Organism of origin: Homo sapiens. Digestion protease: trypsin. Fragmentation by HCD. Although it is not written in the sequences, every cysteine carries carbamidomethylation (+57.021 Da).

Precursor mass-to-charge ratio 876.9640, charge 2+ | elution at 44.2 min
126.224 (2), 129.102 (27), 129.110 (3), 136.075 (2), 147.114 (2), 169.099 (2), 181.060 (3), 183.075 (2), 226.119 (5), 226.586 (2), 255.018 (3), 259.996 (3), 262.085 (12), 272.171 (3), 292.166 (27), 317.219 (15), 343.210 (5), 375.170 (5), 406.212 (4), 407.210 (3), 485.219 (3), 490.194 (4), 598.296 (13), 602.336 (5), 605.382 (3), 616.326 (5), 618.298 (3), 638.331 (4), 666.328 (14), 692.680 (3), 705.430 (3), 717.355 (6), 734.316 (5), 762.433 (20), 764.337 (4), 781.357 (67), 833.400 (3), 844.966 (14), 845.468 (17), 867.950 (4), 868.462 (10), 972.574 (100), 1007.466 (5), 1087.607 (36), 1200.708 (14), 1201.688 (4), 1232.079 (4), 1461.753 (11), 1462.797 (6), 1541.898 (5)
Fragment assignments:
147.11,y1 +K
317.22,y3 +GL
762.43,y8
972.57,y10 +PL
1087.61,y11 +D
1461.75,y14 +NM[+15.9949]I
292.17,b2 +YK
406.21,b3 +N
666.33,b5 +M[+15.9949]I
781.36,b6 +D
129.10,y1-H2O
717.36,b6-CH4SO
764.34,b6-NH3
638.33,a5
844.97,precursor-CH4SO 2+
867.95,precursor-H2O 2+
868.46,precursor-NH3 2+
262.09,internal NM[+15.9949]
375.17,internal NM[+15.9949]I
136.08,Y immonium
845.47,precursor-CH4SO 2+ 13C
Ranked matches:
- YKNM[+15.9949]IDPLGTSSLGLK (confidence 0.90)
Mods: oxidation on M4 | Monoisotopic mass: 1751.9128 Da | Intensity explained: 76% | Bond coverage: 7 of 15 | Taxon: Homo sapiens